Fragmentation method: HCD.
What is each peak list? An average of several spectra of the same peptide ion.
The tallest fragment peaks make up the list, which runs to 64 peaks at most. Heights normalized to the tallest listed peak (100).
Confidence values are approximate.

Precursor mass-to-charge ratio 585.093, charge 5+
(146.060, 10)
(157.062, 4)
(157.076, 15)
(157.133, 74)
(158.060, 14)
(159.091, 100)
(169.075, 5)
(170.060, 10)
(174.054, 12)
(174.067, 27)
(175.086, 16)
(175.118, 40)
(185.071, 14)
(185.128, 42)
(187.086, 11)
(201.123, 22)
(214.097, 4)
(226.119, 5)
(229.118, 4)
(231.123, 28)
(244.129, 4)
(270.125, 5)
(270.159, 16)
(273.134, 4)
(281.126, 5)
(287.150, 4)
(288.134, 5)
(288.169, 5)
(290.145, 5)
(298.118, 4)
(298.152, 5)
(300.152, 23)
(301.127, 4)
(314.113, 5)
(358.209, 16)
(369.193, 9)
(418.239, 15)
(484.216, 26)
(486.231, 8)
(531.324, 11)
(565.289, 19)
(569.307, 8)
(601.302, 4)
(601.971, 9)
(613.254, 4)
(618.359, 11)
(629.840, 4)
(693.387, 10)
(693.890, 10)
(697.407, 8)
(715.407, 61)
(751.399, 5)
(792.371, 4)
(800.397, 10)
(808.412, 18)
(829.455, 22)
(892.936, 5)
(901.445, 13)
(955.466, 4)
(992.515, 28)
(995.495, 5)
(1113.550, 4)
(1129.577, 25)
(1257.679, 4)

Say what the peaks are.
175.12 = y1, 290.15 = y2, 418.24 = y3, 531.32 = y4, 618.36 = y5, 715.41 = y6, 358.21 = y6²⁺, 829.46 = y7, 992.52 = y8, 1129.58 = y9, 565.29 = y9²⁺, 1257.68 = y10, 693.39 = y11²⁺, 808.41 = y13²⁺, 901.45 = y14²⁺, 601.30 = y14³⁺, 185.13 = b2, 697.41 = y6-H2O, 892.94 = y14-NH3²⁺, 157.13 = a2, 201.12 = int SL, 229.12 = int DI, 244.13 = int DK, 273.13 = int HY-CO, 300.15 = int LAD, 301.13 = int HY, 486.23 = int WLAD, 159.09 = immonium W, 693.89 = y11²⁺+i

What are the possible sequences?
ALEWLADIWWDDKKHYNPSLKDR with a sodium ion in place of a proton (+21.982 Da); the site is not settled - very high, 99%

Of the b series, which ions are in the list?
b2.

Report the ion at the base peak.
Assignment for m/z 159.091: immonium W, i.e. the immonium ion of tryptophan.

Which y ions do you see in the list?
y1, y2, y3, y4, y5, y6, y7, y8, y9, y10, y11, y13 and y14.